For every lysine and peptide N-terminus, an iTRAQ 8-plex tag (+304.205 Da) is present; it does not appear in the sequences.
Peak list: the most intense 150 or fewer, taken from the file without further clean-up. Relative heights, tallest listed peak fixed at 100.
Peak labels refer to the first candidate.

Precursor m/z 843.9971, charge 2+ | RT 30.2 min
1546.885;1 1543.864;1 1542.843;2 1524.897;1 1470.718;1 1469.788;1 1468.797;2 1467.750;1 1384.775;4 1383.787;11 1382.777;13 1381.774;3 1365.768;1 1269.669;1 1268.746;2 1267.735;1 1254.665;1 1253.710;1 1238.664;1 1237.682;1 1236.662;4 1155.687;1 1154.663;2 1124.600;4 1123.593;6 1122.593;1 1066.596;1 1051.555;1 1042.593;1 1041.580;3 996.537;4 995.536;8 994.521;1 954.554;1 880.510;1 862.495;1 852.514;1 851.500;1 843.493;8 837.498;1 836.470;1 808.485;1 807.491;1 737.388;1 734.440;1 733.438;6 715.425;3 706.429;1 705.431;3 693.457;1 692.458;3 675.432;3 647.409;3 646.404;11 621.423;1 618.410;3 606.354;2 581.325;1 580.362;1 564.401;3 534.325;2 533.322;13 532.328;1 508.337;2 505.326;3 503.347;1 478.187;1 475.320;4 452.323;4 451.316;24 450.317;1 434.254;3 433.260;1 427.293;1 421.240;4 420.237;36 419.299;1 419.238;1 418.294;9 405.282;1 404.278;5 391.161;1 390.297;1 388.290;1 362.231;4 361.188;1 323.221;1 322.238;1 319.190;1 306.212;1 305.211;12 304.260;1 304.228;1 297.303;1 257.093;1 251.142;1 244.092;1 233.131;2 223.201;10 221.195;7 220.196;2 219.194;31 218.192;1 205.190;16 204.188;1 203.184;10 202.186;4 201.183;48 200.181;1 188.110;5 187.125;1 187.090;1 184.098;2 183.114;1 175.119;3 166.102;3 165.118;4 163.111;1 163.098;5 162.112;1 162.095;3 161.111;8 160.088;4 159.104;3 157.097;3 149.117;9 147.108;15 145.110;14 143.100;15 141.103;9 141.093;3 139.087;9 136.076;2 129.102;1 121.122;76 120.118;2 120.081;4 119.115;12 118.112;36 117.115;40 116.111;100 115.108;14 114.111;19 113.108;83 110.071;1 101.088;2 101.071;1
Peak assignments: 451.316 -> y(1)+; 564.401 -> y(2)+; 692.458 -> y(3)+; 807.491 -> y(4)+; 954.554 -> y(5)+; 1041.580 -> y(6)+; 1154.663 -> y(7)+; 1267.735 -> y(8)+; 420.237 -> b(1)+; 533.322 -> b(2)+; 646.404 -> b(3)+; 733.438 -> b(4)+; 880.510 -> b(5)+; 995.536 -> b(6)+; 1123.593 -> b(7)+; 1236.662 -> b(8)+; 675.432 -> y(3)-NH3+; 715.425 -> b(4)-H2O+; 862.495 -> b(5)-H2O+; 505.326 -> a(2)+; 618.410 -> a(3)+; 852.514 -> a(5)+; 391.161 -> int(FDQ); 101.071 -> imm(Q); 305.211 -> whole tag; 113.108 -> tag reporter; 114.111 -> tag reporter; 115.108 -> tag reporter; 116.111 -> tag reporter; 117.115 -> tag reporter; 118.112 -> tag reporter; 119.115 -> tag reporter; 120.118 -> tag reporter; 121.122 -> tag reporter; 306.212 -> whole tag M+1; 421.240 -> b(1)+ M+1; 452.323 -> y(1)+ M+1; 534.325 -> b(2)+ M+1; 647.409 -> b(3)+ M+1; 693.457 -> y(3)+ M+1; 734.440 -> b(4)+ M+1; 996.537 -> b(6)+ M+1; 1042.593 -> y(6)+ M+1; 1124.600 -> b(7)+ M+1
Possible identities:
  DILSFDQIK, high, 99%
Molecular formula: C63[13C]14H127N17[15N]2O22
Calculated mass: 1685.9813 Da
Mass error: -1.0 ppm
Explained intensity: 59%
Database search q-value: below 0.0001
Taxon: Acanthochromis polyacanthus

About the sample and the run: The sample was sourced from Acanthochromis polyacanthus. Conditions of this sample: material: whole brain; time: juvenile, 5 weeks old; extract: protein, tryptic peptides, SCX fractionated; mixed channels: control and elevated CO2 (short-term, long-term, inter-generational) for sensitive and tolerant parental phenotypes. Digestion enzyme: trypsin. The instrument in this experiment was Q Exactive HF.